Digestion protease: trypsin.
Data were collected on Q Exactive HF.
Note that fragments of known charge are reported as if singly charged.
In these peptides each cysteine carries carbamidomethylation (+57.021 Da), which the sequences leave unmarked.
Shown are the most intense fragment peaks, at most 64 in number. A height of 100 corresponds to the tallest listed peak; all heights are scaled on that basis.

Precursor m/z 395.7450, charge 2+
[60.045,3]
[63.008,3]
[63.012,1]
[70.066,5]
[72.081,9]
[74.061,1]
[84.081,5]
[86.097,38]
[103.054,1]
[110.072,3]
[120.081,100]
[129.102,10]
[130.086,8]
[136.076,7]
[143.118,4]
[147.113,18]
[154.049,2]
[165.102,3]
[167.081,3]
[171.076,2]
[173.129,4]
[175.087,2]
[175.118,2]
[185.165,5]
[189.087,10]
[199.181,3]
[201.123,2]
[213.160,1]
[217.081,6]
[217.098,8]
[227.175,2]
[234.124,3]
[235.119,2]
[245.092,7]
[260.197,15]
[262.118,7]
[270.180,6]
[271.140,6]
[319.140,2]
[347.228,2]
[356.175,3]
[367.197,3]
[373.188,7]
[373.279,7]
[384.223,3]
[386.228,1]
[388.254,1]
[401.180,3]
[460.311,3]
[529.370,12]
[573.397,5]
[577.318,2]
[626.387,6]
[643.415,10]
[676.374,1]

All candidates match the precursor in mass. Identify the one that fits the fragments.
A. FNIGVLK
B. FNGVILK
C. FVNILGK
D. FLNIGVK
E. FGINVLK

B.

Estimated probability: 0.99
What each peak is:
immonium F	120.081
immonium L/I	86.097
y1	147.113
y2	260.197
y5	529.370
y6	643.415
y1-H2O	129.102
immonium V	72.081
y1-NH3	130.086
y3	373.279
b2-NH3	245.092
b2	262.118
y6-NH3	626.387
internal-GVI	270.180
internal-NGV	271.140
immonium K-NH3	84.081
internal-VI-CO	185.165
internal-NGVI	384.223
a2	234.124
internal-IL-CO	199.181
b4-NH3	401.180
internal-IL	227.175
b3	319.140
internal-VI	213.160